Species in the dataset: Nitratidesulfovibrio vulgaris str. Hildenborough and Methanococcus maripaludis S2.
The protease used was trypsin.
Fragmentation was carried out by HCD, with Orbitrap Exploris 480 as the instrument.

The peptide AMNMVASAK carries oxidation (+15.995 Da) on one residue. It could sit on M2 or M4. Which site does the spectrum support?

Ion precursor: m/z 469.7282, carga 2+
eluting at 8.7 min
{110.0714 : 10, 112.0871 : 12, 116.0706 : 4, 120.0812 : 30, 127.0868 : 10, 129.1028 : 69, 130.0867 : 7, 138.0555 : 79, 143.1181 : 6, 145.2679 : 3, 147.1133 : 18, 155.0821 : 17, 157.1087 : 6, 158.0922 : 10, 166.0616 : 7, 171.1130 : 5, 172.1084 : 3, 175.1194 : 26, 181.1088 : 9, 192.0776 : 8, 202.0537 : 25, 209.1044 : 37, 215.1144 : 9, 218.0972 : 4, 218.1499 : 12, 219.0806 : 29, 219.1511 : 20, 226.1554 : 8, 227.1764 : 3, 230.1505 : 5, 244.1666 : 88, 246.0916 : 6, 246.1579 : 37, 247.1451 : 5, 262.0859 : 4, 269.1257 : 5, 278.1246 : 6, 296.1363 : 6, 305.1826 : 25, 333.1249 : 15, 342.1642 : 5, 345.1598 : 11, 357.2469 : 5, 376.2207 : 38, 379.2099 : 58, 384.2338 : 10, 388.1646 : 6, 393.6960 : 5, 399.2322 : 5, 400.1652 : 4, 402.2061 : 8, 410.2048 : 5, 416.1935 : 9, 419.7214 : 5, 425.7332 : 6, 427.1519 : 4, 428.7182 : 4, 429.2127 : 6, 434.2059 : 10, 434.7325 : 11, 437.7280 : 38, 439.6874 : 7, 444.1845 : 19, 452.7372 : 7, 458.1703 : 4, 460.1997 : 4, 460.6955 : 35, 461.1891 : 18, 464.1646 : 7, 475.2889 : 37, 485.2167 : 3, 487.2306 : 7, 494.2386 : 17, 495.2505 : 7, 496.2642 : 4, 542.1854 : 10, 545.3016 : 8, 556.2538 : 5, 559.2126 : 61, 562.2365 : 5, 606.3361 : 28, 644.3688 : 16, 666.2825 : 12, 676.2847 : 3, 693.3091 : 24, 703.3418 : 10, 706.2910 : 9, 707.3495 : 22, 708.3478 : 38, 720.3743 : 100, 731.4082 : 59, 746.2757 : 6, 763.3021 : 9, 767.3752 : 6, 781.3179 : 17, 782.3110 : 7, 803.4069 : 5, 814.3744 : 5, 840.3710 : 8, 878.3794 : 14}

So it is M2: AM[+15.9949]NMVASAK. M2 accounts for b2 at 219.0806, y6 at 606.3361 and y7 at 720.3743, which M4 cannot do.

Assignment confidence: 0.99
Explained peaks: y1-H2O (129.1028) | y1-NH3 (130.0867) | y1 (147.1133) | b2-CH4SO (155.0821) | y2 (218.1499) | b2 (219.0806) | b3-CH4SO (269.1257) | y3 (305.1826) | b3 (333.1249) | internal-NMV (345.1598) | y4 (376.2207) | b4-CH4SO (400.1652) | y8-CH4SO++ (402.2061) | y8++ (434.2059) | p-CH4SO++ (437.7280) | b4 (464.1646) | y5 (475.2889) | y6 (606.3361) | y7-NH3 (703.3418) | y7 (720.3743) | y8-CH4SO (803.4069)
Apparently also in the isolation window: RDGDDFGR (2+, m/z 469.21): y1 (175.1194) | y3 (379.2099) | b4 (444.1845) | y4 (494.2386) | b5 (559.2126) | y6 (666.2825) | b7 (763.3021) | y7 (781.3179)